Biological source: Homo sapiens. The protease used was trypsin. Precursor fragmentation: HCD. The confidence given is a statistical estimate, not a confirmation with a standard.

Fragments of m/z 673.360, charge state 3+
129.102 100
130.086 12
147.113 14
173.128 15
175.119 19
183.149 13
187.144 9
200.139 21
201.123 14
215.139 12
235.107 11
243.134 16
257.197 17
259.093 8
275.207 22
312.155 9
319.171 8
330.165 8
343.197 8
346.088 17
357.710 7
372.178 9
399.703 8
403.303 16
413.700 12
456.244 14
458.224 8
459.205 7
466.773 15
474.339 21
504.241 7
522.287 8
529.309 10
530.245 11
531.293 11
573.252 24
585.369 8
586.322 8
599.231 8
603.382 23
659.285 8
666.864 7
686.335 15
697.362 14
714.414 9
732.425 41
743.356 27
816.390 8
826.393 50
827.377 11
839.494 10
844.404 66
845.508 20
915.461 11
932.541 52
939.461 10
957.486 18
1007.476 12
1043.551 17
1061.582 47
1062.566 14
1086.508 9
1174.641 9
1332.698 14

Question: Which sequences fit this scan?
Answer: KVDDDLGTIESLEEAKKK
Probability correct: 0.99
Not ruled out: none

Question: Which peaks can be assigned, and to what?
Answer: 129.102 y1-18 | 130.086 y1-17 | 147.113 y1 | 173.128 SL-28 internal | 187.144 TI-28 internal | 200.139 AK internal | 201.123 SL internal | 215.139 TI internal | 243.134 IE internal | 257.197 y2-18 | 259.093 EE internal | 275.207 y2 | 312.155 IES-18 internal | 330.165 IES internal | 343.197 b3 | 346.088 DDD internal | 357.710 y6-18(2+) | 372.178 b7(2+) | 403.303 y3 | 413.700 b8-18(2+) | 458.224 b4 | 459.205 ESLE internal | 466.773 y8(2+) | 474.339 y4 | 522.287 y9-18(2+) | 531.293 y9(2+) | 573.252 b5 | 585.369 y5-18 | 603.382 y5 | 686.335 b6 | 714.414 y6-18 | 732.425 y6 | 743.356 b7 | 826.393 b8-18 | 827.377 b8-17 | 844.404 b8 | 845.508 y7 | 932.541 y8 | 957.486 b9 | 1061.582 y9

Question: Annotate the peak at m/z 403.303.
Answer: At m/z 403.303: y3, corresponding to the last 3 residues (KKK), charge 1+.

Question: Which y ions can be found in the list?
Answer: y1, y2, y3, y4, y5, y6, y7, y8 and y9.

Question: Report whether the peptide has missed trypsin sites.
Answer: The count is 3, after K1, K16 and K17.

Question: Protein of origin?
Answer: Myosin-10 (MYH10, P35580), residues 1379 to 1396.